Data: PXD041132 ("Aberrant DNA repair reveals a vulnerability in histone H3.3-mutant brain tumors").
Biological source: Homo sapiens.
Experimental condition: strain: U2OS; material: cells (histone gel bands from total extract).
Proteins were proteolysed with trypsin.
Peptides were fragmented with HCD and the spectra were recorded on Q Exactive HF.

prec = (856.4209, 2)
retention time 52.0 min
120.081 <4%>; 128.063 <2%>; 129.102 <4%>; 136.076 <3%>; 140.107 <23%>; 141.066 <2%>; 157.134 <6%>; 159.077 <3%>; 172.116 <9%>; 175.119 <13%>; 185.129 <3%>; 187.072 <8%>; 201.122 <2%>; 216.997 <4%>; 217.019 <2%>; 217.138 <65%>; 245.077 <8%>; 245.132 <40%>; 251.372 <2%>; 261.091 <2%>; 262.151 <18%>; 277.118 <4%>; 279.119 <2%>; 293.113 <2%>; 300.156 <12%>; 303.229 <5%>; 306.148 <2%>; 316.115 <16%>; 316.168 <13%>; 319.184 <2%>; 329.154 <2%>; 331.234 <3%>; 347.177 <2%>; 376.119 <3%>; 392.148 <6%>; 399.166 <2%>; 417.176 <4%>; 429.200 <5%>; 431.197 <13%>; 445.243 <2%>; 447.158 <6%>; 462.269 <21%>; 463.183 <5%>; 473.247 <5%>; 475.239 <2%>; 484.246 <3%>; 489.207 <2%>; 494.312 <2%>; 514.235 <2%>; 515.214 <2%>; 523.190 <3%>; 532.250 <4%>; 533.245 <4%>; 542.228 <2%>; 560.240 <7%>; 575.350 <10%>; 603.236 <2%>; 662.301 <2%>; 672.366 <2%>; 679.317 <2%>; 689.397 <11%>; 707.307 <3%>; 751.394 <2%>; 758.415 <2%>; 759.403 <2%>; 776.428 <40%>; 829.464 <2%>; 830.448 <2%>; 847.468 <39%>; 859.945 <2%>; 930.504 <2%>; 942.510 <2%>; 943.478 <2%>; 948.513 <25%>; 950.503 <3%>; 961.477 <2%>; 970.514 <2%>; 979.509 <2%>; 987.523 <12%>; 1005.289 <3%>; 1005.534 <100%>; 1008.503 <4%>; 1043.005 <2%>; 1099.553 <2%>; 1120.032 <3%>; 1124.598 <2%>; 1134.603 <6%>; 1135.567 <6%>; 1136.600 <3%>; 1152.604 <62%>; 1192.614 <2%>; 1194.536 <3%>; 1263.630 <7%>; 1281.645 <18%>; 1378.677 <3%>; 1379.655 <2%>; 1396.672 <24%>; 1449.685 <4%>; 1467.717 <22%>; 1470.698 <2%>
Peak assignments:
  120.08 F immonium
  141.07 int. GT-H2O
  157.13 int. LA-CO
  159.08 int. GT
  175.12 y1
  185.13 int. LA
  187.07 int. AD
  217.14 a2
  245.08 int. DE
  245.13 b2
  262.15 y2
  277.12 int. EF
  300.16 int. LAD
  306.15 int. FGT
  316.12 int. ADE
  316.17 b3
  392.15 int. DEF
  429.20 int. LADE
  431.20 b4
  445.24 y3-NH3
  462.27 y3
  463.18 int. ADEF
  542.23 b5-H2O
  560.24 b5
  575.35 y4
  672.37 y5-NH3
  679.32 a6
  689.40 y5
  707.31 b6
  758.42 y6-H2O
  759.40 y6-NH3
  776.43 y6
  847.47 y7
  930.50 y8-H2O
  948.51 y8
  987.52 y9-H2O
  1005.53 y9
  1134.60 y10-H2O
  1135.57 y10-NH3
  1152.60 y10
  1263.63 y11-H2O
  1281.65 y11
  1379.66 y12-NH3
  1396.67 y12
  1467.72 y13
Putative IDs:
  MLADEFGTASNIK[Lactyl]SR (fair)